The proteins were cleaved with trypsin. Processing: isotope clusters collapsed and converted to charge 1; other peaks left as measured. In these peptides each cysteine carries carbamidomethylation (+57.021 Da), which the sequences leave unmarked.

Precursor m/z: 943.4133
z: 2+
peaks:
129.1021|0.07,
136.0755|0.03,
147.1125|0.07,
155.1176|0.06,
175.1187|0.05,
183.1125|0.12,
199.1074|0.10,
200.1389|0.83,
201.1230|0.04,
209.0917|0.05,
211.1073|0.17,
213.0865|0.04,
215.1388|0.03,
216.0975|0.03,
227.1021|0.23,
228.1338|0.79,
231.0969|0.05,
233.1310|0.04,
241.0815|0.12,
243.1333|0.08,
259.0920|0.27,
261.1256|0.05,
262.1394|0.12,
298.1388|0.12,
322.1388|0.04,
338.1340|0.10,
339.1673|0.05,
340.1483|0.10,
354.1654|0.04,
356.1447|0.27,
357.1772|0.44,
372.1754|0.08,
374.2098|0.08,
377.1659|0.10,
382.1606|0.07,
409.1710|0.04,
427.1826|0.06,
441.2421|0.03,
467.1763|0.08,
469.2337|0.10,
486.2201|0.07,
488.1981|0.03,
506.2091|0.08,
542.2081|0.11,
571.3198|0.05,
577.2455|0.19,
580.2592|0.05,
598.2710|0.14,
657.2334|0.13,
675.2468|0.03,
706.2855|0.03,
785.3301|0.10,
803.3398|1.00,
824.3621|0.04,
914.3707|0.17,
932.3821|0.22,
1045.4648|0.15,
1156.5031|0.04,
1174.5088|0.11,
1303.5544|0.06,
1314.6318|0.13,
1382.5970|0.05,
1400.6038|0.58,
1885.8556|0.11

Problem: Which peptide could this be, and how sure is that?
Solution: NLEEPEQ(deam)IEPEAEDDK - high, 99%

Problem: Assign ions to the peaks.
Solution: 803.3398 y7, 200.1389 a2, 228.1338 b2, 1400.6038 y12, 357.1772 b3, 356.1447 internal EEP, 259.0920 internal EE, 227.1021 internal EP, 932.3821 y8, 577.2455 y5, 211.1073 b2-NH3, 914.3707 y8-H2O, 1045.4648 y9, 598.2710 internal PEQ(deam)IE, 657.2334 internal PEAEDD, 262.1394 y2, 298.1388 internal PEA, 241.0815 internal EE-H2O, 542.2081 internal PEAED, 1174.5088 y10, 199.1074 internal EP-CO, 377.1659 y3, 785.3301 y7-H2O, 340.1483 b3-NH3, 338.1340 internal EEP-H2O, 243.1333 internal LE, 506.2091 y4, 372.1754 internal LEE, 129.1021 y1-H2O, 147.1125 y1, 486.2201 b4, 427.1826 internal EPEA, 1303.5544 y11, 339.1673 b3-H2O, 1382.5970 y12-H2O, 231.0969 internal EE-CO, 209.0917 internal EP-H2O, 354.1654 internal LEE-H2O, 1156.5031 y10-H2O, 706.2855 y6, 215.1388 internal LE-CO, 488.1981 y4-H2O

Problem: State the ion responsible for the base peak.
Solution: m/z 803.3398, ion y7, the last 7 residues (PEAEDDK), charge 1+.